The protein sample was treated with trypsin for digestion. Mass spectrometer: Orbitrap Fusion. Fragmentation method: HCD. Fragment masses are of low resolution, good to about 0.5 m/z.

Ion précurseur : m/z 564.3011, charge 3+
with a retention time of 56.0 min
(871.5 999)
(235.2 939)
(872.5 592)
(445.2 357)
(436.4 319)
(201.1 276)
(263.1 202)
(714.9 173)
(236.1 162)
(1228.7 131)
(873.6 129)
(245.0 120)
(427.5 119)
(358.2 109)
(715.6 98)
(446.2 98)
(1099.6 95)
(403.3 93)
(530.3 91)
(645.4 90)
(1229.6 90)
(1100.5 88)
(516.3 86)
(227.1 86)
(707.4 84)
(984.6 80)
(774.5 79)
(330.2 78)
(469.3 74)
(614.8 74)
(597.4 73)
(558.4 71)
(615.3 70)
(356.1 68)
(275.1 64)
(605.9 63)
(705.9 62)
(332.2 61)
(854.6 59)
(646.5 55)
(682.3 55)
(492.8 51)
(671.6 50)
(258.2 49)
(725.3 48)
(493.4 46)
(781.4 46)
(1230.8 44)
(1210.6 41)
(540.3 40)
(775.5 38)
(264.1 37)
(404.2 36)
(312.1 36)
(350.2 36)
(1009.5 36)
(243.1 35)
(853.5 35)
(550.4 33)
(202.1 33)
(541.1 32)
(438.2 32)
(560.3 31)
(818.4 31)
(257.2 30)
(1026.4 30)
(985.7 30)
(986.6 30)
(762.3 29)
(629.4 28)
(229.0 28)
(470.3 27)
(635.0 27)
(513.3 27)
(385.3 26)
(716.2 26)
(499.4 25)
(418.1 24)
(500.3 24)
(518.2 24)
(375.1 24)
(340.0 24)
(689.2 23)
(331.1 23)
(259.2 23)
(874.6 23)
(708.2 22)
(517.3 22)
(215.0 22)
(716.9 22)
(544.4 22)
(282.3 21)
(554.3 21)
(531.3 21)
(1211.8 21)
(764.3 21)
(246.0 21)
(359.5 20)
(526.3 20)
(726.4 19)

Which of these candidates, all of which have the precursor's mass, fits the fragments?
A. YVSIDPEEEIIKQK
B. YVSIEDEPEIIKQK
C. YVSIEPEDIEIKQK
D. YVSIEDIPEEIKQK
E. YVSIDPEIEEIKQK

D.

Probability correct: 99%
Annotated peaks: 275.1 y(2), 403.3 y(3), 516.3 y(4), 645.4 y(5), 774.5 y(6), 871.5 y(7), 436.4 y(7)^2, 984.6 y(8), 492.8 y(8)^2, 1099.6 y(9), 550.4 y(9)^2, 1228.7 y(10), 714.9 y(12)^2, 263.1 b(2), 350.2 b(3), 707.4 b(6), 257.2 y(2)-H2O, 258.2 y(2)-NH3, 385.3 y(3)-H2O, 499.4 y(4)-NH3, 332.2 b(3)-H2O, 445.2 b(4)-H2O, 235.2 a(2), 446.2 b(4)-H2O+i, 517.3 y(4)+i, 708.2 b(6)+i, 775.5 y(6)+i, 872.5 y(7)+i, 985.7 y(8)+i, 1229.6 y(10)+i